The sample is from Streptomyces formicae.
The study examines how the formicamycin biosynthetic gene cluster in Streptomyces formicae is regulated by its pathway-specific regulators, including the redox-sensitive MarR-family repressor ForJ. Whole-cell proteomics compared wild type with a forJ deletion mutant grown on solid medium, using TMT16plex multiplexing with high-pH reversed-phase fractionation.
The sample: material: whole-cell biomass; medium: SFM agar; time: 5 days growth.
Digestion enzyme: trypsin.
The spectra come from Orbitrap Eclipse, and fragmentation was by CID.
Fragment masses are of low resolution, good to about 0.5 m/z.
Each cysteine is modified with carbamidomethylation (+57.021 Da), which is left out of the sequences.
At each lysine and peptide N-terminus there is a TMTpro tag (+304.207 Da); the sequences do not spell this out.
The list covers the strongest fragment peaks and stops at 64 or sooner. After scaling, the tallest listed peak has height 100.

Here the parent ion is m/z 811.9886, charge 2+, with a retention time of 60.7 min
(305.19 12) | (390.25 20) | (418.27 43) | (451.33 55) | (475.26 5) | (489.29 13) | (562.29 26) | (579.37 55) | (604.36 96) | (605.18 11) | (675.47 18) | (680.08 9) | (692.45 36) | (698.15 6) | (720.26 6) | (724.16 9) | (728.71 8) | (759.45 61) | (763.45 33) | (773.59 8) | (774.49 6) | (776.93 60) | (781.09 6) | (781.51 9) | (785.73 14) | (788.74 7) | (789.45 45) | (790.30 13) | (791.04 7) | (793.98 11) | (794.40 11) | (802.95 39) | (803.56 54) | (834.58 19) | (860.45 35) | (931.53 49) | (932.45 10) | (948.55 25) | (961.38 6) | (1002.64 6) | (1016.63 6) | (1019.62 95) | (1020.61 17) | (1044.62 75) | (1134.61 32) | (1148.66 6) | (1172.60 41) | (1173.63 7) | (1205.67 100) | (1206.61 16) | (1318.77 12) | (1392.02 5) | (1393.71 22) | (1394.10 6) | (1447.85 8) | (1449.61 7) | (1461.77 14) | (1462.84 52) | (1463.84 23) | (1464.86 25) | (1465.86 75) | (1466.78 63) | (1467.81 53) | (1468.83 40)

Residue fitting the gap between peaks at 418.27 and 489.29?
Observed 71.02, residue mass 71.04, matched to alanine (A).

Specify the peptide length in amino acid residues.
10 amino acid residues.

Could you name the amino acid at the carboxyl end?
Lysine (K)

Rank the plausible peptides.
IADANAAIQK
Assignment confidence: confident, 99%

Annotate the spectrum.
451.33 y1, 579.37 y2, 692.45 y3, 763.45 y4, 834.58 y5, 948.55 y6, 475.26 y6^2, 1019.62 y7, 1134.61 y8, 1205.67 y9, 418.27 b1, 489.29 b2, 604.36 b3, 789.45 b5, 860.45 b6, 931.53 b7, 1044.62 b8, 1172.60 b9, 562.29 y2-17, 1002.64 y7-17, 390.25 a1, 1016.63 a8, 675.47 b4 or y3-17, 802.95 p-18^2, 605.18 b3 M+1, 790.30 b5 M+1, 932.45 b7 M+1, 1020.61 y7 M+1, 1173.63 b9 M+1, 1206.61 y9 M+1

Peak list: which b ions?
b1, b2, b3, b5, b6, b7, b8 and b9.

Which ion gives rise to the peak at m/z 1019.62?
Peak at m/z 1019.62, assigned y7: the last 7 residues (ANAAIQK), charge 1+.

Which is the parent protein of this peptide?
Small secreted protein (KY5_4363, A0A291QCF2), residues 54 to 63.